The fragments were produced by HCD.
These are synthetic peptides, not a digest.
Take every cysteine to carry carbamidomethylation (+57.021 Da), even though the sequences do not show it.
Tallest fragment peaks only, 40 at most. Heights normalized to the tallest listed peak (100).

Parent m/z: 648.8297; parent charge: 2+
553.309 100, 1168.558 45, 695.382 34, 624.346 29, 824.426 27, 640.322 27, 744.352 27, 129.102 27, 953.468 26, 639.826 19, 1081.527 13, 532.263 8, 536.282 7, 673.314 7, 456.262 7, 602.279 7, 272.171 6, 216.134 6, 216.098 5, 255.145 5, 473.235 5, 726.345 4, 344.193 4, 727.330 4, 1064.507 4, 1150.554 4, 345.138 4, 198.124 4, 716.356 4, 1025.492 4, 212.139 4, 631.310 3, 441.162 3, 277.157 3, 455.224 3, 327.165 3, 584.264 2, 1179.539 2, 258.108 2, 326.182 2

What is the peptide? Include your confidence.
KSQEEAAPPSPR [0.99]

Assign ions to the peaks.
553.309,y5
1168.558,y11
695.382,y7
624.346,y6
824.426,y8
640.322,precursor-NH3++
744.352,b7
953.468,y9
639.826,precursor-H2O++
1081.527,y10
532.263,y10-H2O++
536.282,y5-NH3
673.314,b6
602.279,b5
272.171,y2
216.134,b2
216.098,SQ internal
255.145,y2-NH3
473.235,b4
726.345,b7-H2O
344.193,b3
727.330,b7-NH3
1064.507,y10-NH3
1150.554,y11-H2O
345.138,SQE internal
198.124,b2-H2O
716.356,a7
1025.492,b10
455.224,b4-H2O
327.165,b3-NH3
584.264,b5-H2O
258.108,QE internal
326.182,b3-H2O

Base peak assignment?
m/z 553.309 corresponds to y5, i.e. the last 5 residues (PPSPR), charge 1+.

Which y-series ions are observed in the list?
y2, y5, y6, y7, y8, y9, y10 and y11.